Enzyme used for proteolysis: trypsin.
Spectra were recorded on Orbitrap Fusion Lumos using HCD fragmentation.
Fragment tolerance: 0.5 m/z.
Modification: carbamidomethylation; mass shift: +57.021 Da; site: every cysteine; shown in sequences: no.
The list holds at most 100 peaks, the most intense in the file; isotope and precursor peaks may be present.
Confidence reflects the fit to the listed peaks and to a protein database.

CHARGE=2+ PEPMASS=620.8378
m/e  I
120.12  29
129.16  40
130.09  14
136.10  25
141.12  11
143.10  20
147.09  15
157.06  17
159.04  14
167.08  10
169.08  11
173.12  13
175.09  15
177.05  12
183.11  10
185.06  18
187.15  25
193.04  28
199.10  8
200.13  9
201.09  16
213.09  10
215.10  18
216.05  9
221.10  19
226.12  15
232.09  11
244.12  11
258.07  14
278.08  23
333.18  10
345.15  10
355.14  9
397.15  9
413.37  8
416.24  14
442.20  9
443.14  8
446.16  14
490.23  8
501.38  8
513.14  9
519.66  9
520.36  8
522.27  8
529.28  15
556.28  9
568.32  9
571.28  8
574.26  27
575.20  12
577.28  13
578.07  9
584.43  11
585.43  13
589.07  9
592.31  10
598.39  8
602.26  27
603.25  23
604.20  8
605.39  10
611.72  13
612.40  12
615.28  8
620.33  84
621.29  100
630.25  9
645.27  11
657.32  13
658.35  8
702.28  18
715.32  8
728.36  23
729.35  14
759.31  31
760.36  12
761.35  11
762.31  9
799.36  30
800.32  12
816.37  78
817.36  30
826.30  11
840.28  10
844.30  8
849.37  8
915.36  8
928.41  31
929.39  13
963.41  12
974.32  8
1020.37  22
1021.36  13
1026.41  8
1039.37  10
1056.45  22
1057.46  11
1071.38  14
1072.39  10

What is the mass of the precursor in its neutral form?
The value is 1239.661 Da, the product of (m/z − 1.00728) and 2.

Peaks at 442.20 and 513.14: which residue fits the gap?
Gap: 70.94 | Match: alanine (A) | Residue mass: 71.04

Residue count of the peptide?
12 residues long.

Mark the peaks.
ion	m/z
y(1)+ +R	175.09
y(2)+ +G	232.09
y(3)+ +L	345.15
y(4)+ +A	416.24
y(5)+ +L	529.28
y(6)+ +Q	657.32
y(7)+ +A	728.36
y(8)+ +A	799.36
y(9)+ +E	928.41
y(10)+ +Q	1056.45
b(2)+ +SP	185.06
b(4)+ +QE	442.20
b(5)+ +A	513.14
b(2)-H2O+	167.08
y(1)-H2O+ or a(2)+	157.06
prec-H2O++	611.72
y(7)+ isotope	729.35
y(8)+ isotope	800.32
y(9)+ isotope	929.39
y(10)+ isotope	1057.46

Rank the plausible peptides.
SPQEAAQLALGR 99%

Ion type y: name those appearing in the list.
y1, y2, y3, y4, y5, y6, y7, y8, y9 and y10.

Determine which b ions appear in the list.
b2, b4 and b5.

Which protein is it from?
N(4)-(beta-N-acetylglucosaminyl)-L-asparaginase (A0A913WSI0), residues 291 to 302.

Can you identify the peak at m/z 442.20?
m/z 442.20 is assigned as b(4)+, that is, the first 4 residues (SPQE), charge 1+.